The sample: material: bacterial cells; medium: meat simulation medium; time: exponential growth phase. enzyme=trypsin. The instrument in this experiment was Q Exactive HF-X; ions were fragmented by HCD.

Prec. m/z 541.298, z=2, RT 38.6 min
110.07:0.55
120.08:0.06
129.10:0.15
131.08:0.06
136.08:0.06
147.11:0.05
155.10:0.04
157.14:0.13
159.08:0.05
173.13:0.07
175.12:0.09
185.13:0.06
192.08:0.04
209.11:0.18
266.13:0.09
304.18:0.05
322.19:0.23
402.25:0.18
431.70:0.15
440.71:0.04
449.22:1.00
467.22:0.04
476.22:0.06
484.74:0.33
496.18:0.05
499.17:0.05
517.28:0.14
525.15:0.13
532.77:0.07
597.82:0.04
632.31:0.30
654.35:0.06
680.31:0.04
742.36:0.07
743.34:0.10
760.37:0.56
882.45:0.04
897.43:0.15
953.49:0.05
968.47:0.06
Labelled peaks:
mz,ion
120.08,imm F
147.11,y(1)
532.77,precursor-NH3++
760.37,b(7)-NH3
882.45,y(8)
953.49,y(9)
First choice: KADIAMFSAK, 90%
PTMs: none; Explained intensity: 15%; Bond coverage: 3 of 9; Neutral mass: 1080.581 Da